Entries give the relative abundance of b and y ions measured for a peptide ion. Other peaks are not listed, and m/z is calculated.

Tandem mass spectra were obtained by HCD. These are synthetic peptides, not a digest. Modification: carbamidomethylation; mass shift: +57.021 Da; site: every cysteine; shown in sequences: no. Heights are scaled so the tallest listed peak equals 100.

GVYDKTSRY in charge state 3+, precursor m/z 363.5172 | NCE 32
157.0972; 14 = b2
182.0812; 3 = y1
327.6821; 20 = y5^2
332.6687; 3 = b6^2
338.1823; 3 = y2
376.1847; 14 = b7^2
385.1956; 32 = y6^2
425.2143; 26 = y3
466.7273; 27 = y7^2
526.2620; 100 = y4
654.3569; 56 = y5
751.3621; 5 = b7
769.3839; 51 = y6
932.4472; 1 = y7

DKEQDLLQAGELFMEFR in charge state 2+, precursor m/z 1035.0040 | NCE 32
175.1190; 20 = y1
244.1292; 16 = b2
322.1874; 38 = y2
373.1718; 14 = b3
451.2299; 10 = y3
501.2303; 18 = b4
582.2704; 13 = y4
616.2573; 29 = b5
729.3389; 37 = y5
729.3414; 37 = b6
842.4229; 40 = y6
842.4254; 40 = b7
970.4840; 8 = b8
971.4655; 8 = y7
977.4906; 12 = y16^2
1028.4869; 71 = y8
1041.5211; 9 = b9
1099.5240; 90 = y9
1227.5826; 100 = y10
1227.5852; 100 = b11
1340.6667; 82 = y11
1340.6692; 82 = b12
1453.7509; 40 = y12
1568.7777; 28 = y13
1696.8363; 19 = y14
1825.8789; 10 = y15

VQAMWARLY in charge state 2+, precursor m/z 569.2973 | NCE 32
182.0812; 2 = y1
228.1343; 31 = b2
295.1652; 1 = y2
299.1714; 18 = b3
354.6950; 1 = y5^2
420.2153; 1 = y6^2
422.2184; 1 = b7^2
430.2119; 1 = b4
451.2664; 4 = y3
519.7631; 1 = y8^2
522.3035; 14 = y4
616.2912; 5 = b5
708.3828; 30 = y5
839.4233; 27 = y6
843.4294; 2 = b7
910.4604; 100 = y7
956.5135; 1 = b8
1038.5189; 6 = y8

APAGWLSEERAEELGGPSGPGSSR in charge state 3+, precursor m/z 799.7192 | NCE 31
169.0972; 78 = b2
175.1190; 10 = y1
240.1343; 29 = b3
252.1323; 3 = y5^2
262.1510; 2 = y2
297.1557; 27 = b4
349.1830; 2 = y3
372.6854; 23 = y8^2
401.1961; 10 = y9^2
406.2045; 1 = y4
429.7068; 4 = y10^2
483.2350; 28 = b5
486.2489; 6 = y11^2
503.2572; 13 = y5
549.2723; 4 = b10^2
560.2787; 16 = y6
584.7909; 2 = b11^2
596.3191; 16 = b6
615.2914; 2 = y13^2
647.3107; 10 = y7
649.3122; 7 = b12^2
683.3511; 2 = b7
713.8335; 13 = b13^2
728.8606; 10 = y15^2
744.3635; 24 = y8
770.3755; 11 = b14^2
793.3819; 25 = y16^2
798.8863; 4 = b15^2
801.3849; 17 = y9
812.3937; 2 = b8
827.3970; 5 = b16^2
857.9032; 15 = y17^2
858.4064; 51 = y10
901.4192; 99 = y18^2
941.4363; 1 = b9
947.9501; 1 = b19^2
957.9612; 100 = y19^2
971.4905; 13 = y11
1051.0009; 32 = y20^2
1079.5116; 78 = y21^2
1100.5331; 6 = y12
1115.0302; 79 = y22^2
1163.5565; 8 = y23^2
1229.5757; 2 = y13
1300.6128; 3 = y14
1426.6598; 3 = b13
1596.7653; 2 = b15
1653.7867; 2 = b16

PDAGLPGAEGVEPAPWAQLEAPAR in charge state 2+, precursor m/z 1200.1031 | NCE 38
175.1190; 32 = y1
213.0870; 47 = b2
284.1241; 29 = b3
341.1456; 64 = b4
343.2088; 31 = y3
414.2459; 54 = y4
454.2296; 15 = b5
543.2885; 12 = y5
608.3038; 6 = b7
656.3726; 14 = y6
784.4312; 13 = y7
808.3835; 7 = b9
855.4683; 14 = y8
1138.6003; 46 = y10
1209.6375; 6 = y11
1306.6902; 100 = y12
1435.7328; 19 = y13
1534.8013; 6 = y14
1591.8228; 27 = y15
1720.8654; 5 = y16
1791.9025; 6 = y17
1945.9767; 20 = y19

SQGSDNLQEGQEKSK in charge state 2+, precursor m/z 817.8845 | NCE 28
147.1128; 8 = y1
216.0979; 54 = b2
234.1448; 37 = y2
273.1194; 16 = b3
360.1514; 8 = b4
362.2398; 20 = y3
475.1783; 16 = b5
491.2824; 16 = y4
580.7990; 8 = y10^2
589.2213; 6 = b6
619.3409; 6 = y5
638.3124; 3 = y11^2
676.3624; 54 = y6
681.8284; 20 = y12^2
702.3053; 20 = b7
710.3392; 100 = y13^2
744.8317; 5 = b14^2
774.3685; 10 = y14^2
805.4050; 53 = y7
830.3639; 10 = b8
933.4636; 47 = y8
959.4065; 11 = b9
1016.4279; 4 = b10
1046.5476; 26 = y9
1144.4866; 4 = b11
1160.5906; 35 = y10
1273.5292; 11 = b12
1275.6176; 18 = y11
1362.6495; 13 = y12
1401.6240; 11 = b13
1419.6710; 71 = y13
1488.6561; 4 = b14

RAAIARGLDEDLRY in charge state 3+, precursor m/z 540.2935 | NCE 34
182.0812; 10 = y1
228.1455; 1 = b2
242.1555; 1 = b5^2
299.1826; 4 = b3
320.2061; 20 = b6^2
338.1823; 3 = y2
348.1716; 1 = y5^2
348.7168; 2 = b7^2
405.2589; 3 = b8^2
405.6851; 1 = y6^2
412.2667; 8 = b4
451.2664; 100 = y3
462.7723; 58 = b9^2
483.3038; 5 = b5
527.2936; 7 = b10^2
566.2933; 3 = y4
568.7884; 1 = y9^2
584.8071; 97 = b11^2
604.3069; 1 = y10^2
641.3491; 3 = b12^2
660.8489; 1 = y11^2
695.3359; 6 = y5
696.3675; 3 = y12^2
731.8860; 5 = y13^2
810.3629; 4 = y6
923.4469; 1 = y7
980.4683; 1 = y8

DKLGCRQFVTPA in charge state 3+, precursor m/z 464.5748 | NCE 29
187.1077; 100 = y2
244.1292; 6 = b2
288.1554; 5 = y3
357.2133; 3 = b3
365.6869; 1 = b6^2
414.2347; 1 = b4
429.7162; 3 = b7^2
503.2504; 13 = b8^2
518.2557; 1 = y9^2
552.7845; 16 = b9^2
603.3084; 21 = b10^2
730.3665; 1 = b6
858.4250; 1 = b7
1005.4935; 1 = b8
1104.5619; 1 = b9

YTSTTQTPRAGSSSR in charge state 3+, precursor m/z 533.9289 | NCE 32
175.1190; 1 = y1
265.1183; 7 = b2
409.2174; 3 = y8^2
459.7412; 3 = y9^2
493.2365; 1 = y5
523.7705; 6 = y10^2
564.2736; 1 = y6
574.2944; 12 = y11^2
624.8182; 16 = y12^2
668.3342; 100 = y13^2
718.8580; 34 = y14^2